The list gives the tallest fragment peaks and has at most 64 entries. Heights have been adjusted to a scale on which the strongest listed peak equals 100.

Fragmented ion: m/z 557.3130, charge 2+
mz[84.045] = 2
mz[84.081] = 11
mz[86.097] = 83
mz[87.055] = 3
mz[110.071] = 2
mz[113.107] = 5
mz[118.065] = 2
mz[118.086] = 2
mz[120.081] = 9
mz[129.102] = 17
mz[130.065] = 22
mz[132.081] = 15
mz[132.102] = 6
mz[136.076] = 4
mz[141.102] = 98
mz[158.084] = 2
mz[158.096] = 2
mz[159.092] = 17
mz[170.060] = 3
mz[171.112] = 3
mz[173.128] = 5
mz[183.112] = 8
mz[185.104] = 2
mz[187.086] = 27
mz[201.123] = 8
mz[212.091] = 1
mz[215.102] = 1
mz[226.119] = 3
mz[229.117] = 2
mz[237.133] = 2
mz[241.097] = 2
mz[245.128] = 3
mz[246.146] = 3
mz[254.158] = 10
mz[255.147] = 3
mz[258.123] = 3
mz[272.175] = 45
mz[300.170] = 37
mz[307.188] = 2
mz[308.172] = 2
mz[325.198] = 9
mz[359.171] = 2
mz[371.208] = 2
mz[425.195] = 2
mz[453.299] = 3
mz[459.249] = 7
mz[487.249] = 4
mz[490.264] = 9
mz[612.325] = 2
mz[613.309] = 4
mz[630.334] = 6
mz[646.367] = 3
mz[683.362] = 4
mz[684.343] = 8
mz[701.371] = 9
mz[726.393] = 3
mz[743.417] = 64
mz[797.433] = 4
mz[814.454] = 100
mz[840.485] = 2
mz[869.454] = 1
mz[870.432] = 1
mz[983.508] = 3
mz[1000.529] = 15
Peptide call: LWAPRPFNL
Chance of being right: 0.99
Formula: C55H80N14O11
Calculated mass: 1112.6131 Da
Precursor error: -1.5 ppm
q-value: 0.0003
Organism: Homo sapiens
Annotated peaks: 132.10 -> y1, 246.15 -> y2, 490.26 -> y4, 646.37 -> y5, 743.42 -> y6, 814.45 -> y7, 1000.53 -> y8, 300.17 -> b2, 371.21 -> b3, 229.12 -> y2-NH3, 726.39 -> y6-NH3, 797.43 -> y7-NH3, 983.51 -> y8-NH3, 272.18 -> a2, 245.13 -> int PF, 254.16 -> int PR, 258.12 -> int WA, 325.20 -> int APR, 359.17 -> int PFN, 612.33 -> int PRPFN, 86.10 -> Imm-L/I, 87.06 -> Imm-N, 120.08 -> Imm-F, 159.09 -> Imm-W

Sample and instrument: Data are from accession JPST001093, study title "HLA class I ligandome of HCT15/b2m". The biological source of the sample is Homo sapiens. Peptides analyzed as is, no protease digest. The measurements were made on Q Exactive.